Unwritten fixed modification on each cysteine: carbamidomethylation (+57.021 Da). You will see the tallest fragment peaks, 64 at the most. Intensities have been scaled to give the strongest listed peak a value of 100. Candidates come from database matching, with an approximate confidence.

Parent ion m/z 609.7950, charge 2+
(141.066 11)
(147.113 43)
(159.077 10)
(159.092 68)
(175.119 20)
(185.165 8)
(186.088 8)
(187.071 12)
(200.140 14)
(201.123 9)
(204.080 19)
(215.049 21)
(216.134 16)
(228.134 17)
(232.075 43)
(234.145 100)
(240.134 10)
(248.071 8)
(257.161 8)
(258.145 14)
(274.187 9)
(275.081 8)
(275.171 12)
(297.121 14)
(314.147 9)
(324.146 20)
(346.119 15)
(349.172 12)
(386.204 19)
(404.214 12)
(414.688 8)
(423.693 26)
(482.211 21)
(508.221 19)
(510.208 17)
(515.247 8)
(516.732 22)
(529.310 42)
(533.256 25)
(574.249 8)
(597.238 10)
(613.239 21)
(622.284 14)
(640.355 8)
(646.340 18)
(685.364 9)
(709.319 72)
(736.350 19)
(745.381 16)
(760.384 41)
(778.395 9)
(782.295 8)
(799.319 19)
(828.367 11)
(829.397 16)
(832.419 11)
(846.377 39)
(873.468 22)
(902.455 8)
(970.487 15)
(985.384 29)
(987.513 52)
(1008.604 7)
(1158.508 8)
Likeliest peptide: ACNLNLEEQK [0.99]
PTMs: only the fixed ones; Precursor mass error: +3.6 ppm; Matched intensity: 29%; Neutral mass: 1217.575 Da; Stretches of unproven order: A1-C2
Peak labels:
987.513: y8
147.113: y1
232.075: b2
760.384: y6
533.256: y4
873.468: y7
386.204: y3-H2O
204.080: a2
646.340: y5
970.487: y8-NH3
346.119: b3
258.145: y2-NH3
275.171: y2
404.214: y3
515.247: y4-H2O
257.161: y2-H2O
Probable second peptide in the scan: ADWHSCLDSK/2 at m/z 609.77, with b2 187.071, y2 234.145, y3 349.172, b4 510.208, b5 597.238, y5 622.284, y6 709.319, y7 846.377, b8 985.384

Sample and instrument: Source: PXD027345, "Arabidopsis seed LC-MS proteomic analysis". Derived from Arabidopsis thaliana. Experimental condition: strain: Columbia-0; material: germinating seeds; genotype: wild type; extract: total protein, chloroform/methanol precipitation, tryptic digest. Protease used: trypsin. Mass spectrometer Q Exactive HF, fragmentation HCD.